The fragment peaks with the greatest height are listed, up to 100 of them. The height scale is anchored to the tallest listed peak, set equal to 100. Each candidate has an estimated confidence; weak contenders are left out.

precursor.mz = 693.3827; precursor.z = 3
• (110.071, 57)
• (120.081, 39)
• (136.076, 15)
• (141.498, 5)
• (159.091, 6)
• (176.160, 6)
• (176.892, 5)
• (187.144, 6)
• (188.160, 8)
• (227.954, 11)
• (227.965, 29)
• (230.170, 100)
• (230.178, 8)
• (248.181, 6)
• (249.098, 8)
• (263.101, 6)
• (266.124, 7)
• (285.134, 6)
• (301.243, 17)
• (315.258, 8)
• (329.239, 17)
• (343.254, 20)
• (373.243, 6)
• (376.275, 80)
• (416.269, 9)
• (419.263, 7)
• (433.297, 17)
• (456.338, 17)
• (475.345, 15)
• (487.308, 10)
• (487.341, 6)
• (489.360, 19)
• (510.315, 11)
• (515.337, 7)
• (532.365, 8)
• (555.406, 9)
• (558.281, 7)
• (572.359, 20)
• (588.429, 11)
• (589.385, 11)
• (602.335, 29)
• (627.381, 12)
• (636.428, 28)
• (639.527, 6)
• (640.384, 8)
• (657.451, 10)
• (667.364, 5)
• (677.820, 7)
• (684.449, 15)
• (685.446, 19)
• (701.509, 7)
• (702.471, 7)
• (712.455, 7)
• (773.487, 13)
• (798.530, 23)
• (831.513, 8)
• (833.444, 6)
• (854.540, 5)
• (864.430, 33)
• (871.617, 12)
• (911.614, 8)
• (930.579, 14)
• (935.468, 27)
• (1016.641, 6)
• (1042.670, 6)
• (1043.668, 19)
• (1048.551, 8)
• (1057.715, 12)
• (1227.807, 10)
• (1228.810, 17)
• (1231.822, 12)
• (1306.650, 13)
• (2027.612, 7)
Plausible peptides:
#1 [TMT6plex]-SGIDFDALEQHFIK[TMT6plex], probability 0.99
Modifications: a TMT 6/10/11-plex tag on the N-terminus and a TMT 6/10/11-plex tag on K14 | Molecular formula: C90[13C]8H150N20[15N]2O27 | Monoisotopic mass: 2077.1250 Da | Cleavages seen: 9 of 13 | Observed mass: 2077.126 Da | Residues the ladder does not order: S1-I3, F5-D6, E9-Q10
Annotation:
230.170 → whole tag
376.275 → y1
110.071 → Imm-H
120.081 → Imm-F
864.430 → b6
602.335 → b4
636.428 → y3
935.468 → b7
489.360 → y2
773.487 → y4
487.308 → b3
1048.551 → b8

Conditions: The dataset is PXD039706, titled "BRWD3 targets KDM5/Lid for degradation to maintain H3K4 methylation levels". Biological source: Drosophila melanogaster. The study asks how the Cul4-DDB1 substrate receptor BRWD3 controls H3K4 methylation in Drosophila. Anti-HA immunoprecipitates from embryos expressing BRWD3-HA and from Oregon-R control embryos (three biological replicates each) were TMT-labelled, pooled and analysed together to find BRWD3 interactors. Sample conditions: material: embryos; time: 18-24 h after egg laying; extract: anti-HA immunoprecipitation; mixed conditions: BRWD3-HA IP and Oregon-R control IP, 3 replicates each. Digested with trypsin. The instrument in this experiment was Orbitrap Fusion; ions were fragmented by HCD.